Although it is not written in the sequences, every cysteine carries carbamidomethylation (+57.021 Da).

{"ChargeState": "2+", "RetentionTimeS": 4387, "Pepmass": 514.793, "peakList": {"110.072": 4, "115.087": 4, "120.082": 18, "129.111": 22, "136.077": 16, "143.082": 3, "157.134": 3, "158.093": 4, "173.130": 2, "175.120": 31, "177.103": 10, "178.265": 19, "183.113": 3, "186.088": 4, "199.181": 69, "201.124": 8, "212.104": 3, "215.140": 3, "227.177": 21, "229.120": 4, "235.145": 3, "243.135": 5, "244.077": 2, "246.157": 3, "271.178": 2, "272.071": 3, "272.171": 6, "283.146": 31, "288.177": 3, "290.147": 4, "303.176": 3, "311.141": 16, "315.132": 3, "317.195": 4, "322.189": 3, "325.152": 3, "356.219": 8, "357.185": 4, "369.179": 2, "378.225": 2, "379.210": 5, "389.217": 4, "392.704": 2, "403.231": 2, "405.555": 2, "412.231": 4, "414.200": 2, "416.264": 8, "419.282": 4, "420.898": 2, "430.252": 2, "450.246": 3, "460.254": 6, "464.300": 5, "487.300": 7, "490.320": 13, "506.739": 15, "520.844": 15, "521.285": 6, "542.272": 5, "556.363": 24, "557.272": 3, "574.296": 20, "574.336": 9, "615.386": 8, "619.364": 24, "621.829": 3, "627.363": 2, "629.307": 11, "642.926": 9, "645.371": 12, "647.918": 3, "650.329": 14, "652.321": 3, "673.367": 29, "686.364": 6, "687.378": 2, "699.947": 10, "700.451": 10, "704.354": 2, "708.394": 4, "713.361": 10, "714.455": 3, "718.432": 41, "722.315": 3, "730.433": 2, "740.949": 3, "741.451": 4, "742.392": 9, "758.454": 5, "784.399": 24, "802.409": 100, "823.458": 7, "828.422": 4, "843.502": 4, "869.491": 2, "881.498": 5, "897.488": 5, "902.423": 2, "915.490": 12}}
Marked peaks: 158.093 is y1-17 | 175.120 is y1 | 199.181 is a2 | 227.177 is b2 | 290.147 is y2 | 356.219 is b3 | 389.217 is y3 | 392.704 is y7-18(2+) | 414.200 is internal EVNA | 460.254 is y4 | 557.272 is y5-17 | 574.296 is y5 | 673.367 is y6 | 784.399 is y7-18 | 802.409 is y7 | 897.488 is y8-18 | 915.490 is y8
Likeliest peptide: LIEVNAVDR 99%
Modified residues: none
Chemical formula: C44H77N13O15
Theoretical neutral mass: 1027.5662 Da
Backbone bonds with an ion: 8 of 8
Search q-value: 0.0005
Source protein: UDP-N-acetylenolpyruvoylglucosamine reductase (murB, Q2K6C3)
Protein positions: 158-166
Organism: Rhizobium etli
Apparently also in the isolation window: LRAENEALASAVAAR, 3+, precursor 514.62. Ions: 246.157 is y2 | 317.195 is y3 | 416.264 is y4 | 487.300 is y5 | 574.336 is y6 | 645.371 is y7 | 713.361 is b6 | 758.454 is y8

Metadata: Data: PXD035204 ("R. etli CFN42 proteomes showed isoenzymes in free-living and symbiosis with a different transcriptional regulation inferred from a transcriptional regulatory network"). The sample was prepared from Rhizobium etli CFN 42. Conditions of this sample: strain: CFN42; material: bacteroids from root nodules; setting: symbiosis with Phaseolus vulgaris; time: 18 days post-inoculation. Digest: trypsin. These are HCD spectra acquired on LTQ.